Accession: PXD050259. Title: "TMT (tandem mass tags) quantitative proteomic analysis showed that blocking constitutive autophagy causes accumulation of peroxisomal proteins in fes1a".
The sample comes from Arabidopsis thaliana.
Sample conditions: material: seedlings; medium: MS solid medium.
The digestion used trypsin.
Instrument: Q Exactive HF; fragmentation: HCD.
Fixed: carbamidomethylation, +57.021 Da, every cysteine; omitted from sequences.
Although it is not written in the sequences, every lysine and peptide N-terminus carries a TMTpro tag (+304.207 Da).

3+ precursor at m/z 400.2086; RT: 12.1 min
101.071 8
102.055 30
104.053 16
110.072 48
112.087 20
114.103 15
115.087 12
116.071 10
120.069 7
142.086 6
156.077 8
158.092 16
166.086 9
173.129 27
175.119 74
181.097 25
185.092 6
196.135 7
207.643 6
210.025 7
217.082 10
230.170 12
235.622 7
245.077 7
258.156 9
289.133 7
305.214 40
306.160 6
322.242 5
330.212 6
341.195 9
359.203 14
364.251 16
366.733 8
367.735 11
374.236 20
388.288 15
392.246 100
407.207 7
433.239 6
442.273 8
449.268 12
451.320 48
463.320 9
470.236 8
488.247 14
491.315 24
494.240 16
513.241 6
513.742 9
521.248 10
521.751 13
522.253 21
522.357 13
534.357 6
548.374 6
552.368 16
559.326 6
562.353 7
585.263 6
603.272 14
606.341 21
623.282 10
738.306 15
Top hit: RDESTMR (prob. 90%)
Modified residues: only the fixed ones | Share of listed intensity explained: 26% | Bonds covered: 6 of 6 | Residues the ladder does not order: none
Ion assignments:
101.071 8 none
102.055 30 immonium E
104.053 16 immonium M
110.072 48 none
112.087 20 immonium R-NH3
114.103 15 none
115.087 12 none
116.071 10 none
120.069 7 none
142.086 6 none
156.077 8 none
158.092 16 y1-NH3
166.086 9 none
173.129 27 none
175.119 74 y1
181.097 25 none
185.092 6 none
196.135 7 none
207.643 6 none
210.025 7 none
217.082 10 none
230.170 12 none
235.622 7 none
245.077 7 none
258.156 9 none
289.133 7 y2-NH3
305.214 40 tag ion
306.160 6 y2
322.242 5 none
330.212 6 none
341.195 9 none
359.203 14 none
364.251 16 none
366.733 8 none
367.735 11 none
374.236 20 none
388.288 15 none
392.246 100 none
407.207 7 y3
433.239 6 none
442.273 8 none
449.268 12 none
451.320 48 none
463.320 9 none
470.236 8 none
488.247 14 none
491.315 24 none
494.240 16 y4
513.241 6 none
513.742 9 none
521.248 10 none
521.751 13 none
522.253 21 none
522.357 13 none
534.357 6 none
548.374 6 none
552.368 16 none
559.326 6 none
562.353 7 none
585.263 6 none
603.272 14 none
606.341 21 none
623.282 10 y5
738.306 15 y6